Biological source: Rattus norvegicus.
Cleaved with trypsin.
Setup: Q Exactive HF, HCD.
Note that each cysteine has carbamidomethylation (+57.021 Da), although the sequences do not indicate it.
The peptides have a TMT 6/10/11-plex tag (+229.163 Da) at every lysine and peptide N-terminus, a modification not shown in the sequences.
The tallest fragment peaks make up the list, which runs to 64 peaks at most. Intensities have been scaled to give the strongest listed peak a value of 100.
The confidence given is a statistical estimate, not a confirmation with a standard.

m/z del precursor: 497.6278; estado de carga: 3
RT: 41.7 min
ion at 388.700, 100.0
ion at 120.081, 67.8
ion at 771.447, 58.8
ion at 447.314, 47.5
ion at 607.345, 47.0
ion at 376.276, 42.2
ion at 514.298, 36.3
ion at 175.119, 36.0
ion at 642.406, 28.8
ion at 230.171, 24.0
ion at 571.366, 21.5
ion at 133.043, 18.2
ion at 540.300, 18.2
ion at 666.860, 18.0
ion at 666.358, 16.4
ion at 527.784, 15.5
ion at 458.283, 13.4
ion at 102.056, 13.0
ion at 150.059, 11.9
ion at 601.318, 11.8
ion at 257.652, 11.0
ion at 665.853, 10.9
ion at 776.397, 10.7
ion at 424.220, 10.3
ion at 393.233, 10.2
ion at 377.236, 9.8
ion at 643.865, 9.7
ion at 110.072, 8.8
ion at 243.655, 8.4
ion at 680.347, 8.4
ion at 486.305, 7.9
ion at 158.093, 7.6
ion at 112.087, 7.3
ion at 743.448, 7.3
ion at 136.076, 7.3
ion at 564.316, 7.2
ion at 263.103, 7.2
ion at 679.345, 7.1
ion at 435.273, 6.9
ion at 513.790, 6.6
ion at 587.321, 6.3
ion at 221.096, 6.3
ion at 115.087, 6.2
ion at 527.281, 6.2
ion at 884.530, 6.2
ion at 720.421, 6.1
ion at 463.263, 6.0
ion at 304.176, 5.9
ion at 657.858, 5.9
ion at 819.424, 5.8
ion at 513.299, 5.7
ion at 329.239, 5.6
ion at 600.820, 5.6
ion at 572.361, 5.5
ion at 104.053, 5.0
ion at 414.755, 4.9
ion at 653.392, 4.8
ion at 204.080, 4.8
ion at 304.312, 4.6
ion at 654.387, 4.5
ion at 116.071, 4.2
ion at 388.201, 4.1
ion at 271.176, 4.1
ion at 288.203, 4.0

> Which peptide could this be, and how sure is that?
VELAEICAK (0.99)

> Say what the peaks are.
ion	m/z
y1	376.276
y2	447.314
y3	607.345
y3²⁺	304.176
b1	329.239
b2	458.283
b3	571.366
b4	642.406
b5	771.447
b6	884.530
a5	743.448
imm E	102.056
imm C(cam)	133.043
whole tag	230.171